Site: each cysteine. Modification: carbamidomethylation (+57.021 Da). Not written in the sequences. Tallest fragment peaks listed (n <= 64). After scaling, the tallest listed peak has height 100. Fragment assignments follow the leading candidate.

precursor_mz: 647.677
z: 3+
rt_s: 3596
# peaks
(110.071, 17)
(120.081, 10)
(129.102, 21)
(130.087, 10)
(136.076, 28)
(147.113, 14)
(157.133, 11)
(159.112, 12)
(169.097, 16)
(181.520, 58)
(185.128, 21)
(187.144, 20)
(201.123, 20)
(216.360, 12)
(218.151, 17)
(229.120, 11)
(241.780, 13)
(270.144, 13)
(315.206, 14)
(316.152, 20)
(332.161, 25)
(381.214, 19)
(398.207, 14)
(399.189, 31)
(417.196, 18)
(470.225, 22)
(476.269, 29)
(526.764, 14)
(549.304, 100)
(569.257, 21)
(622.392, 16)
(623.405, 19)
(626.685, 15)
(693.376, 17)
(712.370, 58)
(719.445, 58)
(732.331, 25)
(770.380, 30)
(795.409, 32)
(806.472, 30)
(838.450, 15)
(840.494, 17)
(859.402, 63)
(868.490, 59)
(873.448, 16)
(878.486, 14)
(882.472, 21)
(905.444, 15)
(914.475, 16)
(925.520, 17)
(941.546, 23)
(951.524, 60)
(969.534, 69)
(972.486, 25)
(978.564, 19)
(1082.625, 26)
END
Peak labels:
- 147.113: y1 +K
- 218.151: y2 +A
- 381.214: y3 +Y
- 549.304: y5 +PA
- 712.370: y6 +Y
- 859.402: y7 +M(ox)
- 972.486: y8 +I
- 914.475: y16^2
- 185.128: b2 +IA
- 868.490: b8
- 969.534: b9 +T
- 1082.625: b10 +I
- 129.102: y1-H2O
- 130.087: y1-NH3
- 201.123: y2-NH3
- 795.409: y7-CH4SO
- 882.472: y16-CH4SO^2
- 951.524: b9-H2O
- 476.269: b9-H2O^2
- 157.133: a2
- 840.494: a8
- 941.546: a9
- 169.097: PA internal
- 332.161: YPA internal
- 136.076: imm Y
Possible sequences:
1) IAIRPTSETIM(ox)YPAYAK (secure)
PTMs: oxidation on M11
Chemical formula: C88H141N21O26S
Calculated monoisotopic mass: 1940.0077 Da
Share of listed intensity explained: 56%
Bonds covered: 10 of 16
From protein: proline--tRNA ligase (TGME49_219850, S8G8I1)
Location: 434-450
Species: Toxoplasma gondii
Residues the ladder does not order: I3-E8, P13-A14

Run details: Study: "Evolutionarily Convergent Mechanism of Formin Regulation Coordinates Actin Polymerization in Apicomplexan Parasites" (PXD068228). The sample material stems from Toxoplasma gondii ME49. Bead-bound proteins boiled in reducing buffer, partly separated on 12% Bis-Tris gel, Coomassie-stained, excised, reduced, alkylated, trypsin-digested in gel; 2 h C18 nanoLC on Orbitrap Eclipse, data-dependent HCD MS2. Proteins were subjected to digestion with trypsin. Measured on Orbitrap Eclipse.